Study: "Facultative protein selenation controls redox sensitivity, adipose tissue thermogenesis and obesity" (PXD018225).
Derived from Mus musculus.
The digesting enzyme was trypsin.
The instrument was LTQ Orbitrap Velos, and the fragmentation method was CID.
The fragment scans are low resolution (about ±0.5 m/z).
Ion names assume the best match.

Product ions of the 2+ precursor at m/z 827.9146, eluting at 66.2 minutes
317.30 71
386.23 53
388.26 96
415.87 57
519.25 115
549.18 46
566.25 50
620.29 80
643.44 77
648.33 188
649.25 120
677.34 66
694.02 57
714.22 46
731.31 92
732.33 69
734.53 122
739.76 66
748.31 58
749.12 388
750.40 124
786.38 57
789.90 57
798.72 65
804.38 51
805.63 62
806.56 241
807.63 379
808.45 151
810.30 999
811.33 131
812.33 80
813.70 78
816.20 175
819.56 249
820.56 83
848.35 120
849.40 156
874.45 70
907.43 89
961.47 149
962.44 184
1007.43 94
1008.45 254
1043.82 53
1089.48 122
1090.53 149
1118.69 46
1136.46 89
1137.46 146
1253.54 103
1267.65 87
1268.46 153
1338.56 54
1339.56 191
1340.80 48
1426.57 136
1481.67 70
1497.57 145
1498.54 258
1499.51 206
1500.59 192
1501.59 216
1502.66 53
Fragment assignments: 317.30 (b1), 386.23 (y2-NH3), 388.26 (b2), 519.25 (b3), 549.18 (y3-NH3), 566.25 (y3), 620.29 (a4), 648.33 (b4), 677.34 (y4-NH3), 731.31 (b5-H2O), 749.12 (b5), 807.63 (y5), 808.45 (y5 isotope), 848.35 (b6), 961.47 (b7), 1007.43 (y7), 1089.48 (b8), 1118.69 (y8-H2O), 1136.46 (y8), 1267.65 (y9), 1338.56 (y10)
Potential peptides:
1. [TMT6plex]-SAMETVLQYC[Nethylmaleimide]R (secure)
PTMs: a TMT 6/10/11-plex tag on the N-terminus and N-ethylmaleimide on C10
Formula: C68[13C]4H116N17[15N]O22S2
Monoisotopic mass: 1653.8058 Da
Matched intensity: 30%
Bonds covered: 8 of 10
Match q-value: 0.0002
Protein: Supervillin (Svil, Q8K4L3)
Residues: 2038-2048
Species: Mus musculus
Order taken from the database: Y9-R11